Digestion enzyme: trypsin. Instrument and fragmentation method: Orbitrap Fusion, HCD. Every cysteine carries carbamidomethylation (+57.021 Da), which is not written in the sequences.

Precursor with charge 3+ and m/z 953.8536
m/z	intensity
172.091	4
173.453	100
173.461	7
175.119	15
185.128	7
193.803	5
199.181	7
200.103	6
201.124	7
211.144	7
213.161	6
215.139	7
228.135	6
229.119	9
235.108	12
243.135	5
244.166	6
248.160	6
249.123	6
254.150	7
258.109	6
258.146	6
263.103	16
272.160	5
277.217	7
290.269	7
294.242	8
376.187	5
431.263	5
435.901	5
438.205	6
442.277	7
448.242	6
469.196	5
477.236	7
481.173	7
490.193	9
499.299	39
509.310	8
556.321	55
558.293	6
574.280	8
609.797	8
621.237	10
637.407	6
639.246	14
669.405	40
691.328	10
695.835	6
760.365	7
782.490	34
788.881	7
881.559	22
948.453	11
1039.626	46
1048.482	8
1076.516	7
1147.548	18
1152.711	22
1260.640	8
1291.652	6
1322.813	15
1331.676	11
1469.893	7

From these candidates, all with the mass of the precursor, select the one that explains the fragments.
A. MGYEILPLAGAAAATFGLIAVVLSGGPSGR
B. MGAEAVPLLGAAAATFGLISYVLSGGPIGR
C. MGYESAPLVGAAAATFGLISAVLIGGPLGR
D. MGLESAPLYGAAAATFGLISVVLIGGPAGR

Option C.

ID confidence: 0.99
Peak annotations:
y6+	556.32
y11+	1039.63
y7+	669.41
y5+	499.30
y8+	782.49
y12+	1152.71
y9+	881.56
b12+	1147.55
y1+	175.12
y14+	1322.81
b6+	639.25
b9+	948.45
b6-H2O+	621.24
internal PLVGAA	509.31
internal PL	211.14
y15+	1469.89
internal IS	201.12
internal ISA-H2O	254.15
y4+	442.28
b4+	481.17
b11+	1076.52
internal SAV	258.15
internal TF	249.12
internal VGA	228.14
internal LV	213.16
internal GAA	200.10
internal ISA	272.16
internal FGLI	431.26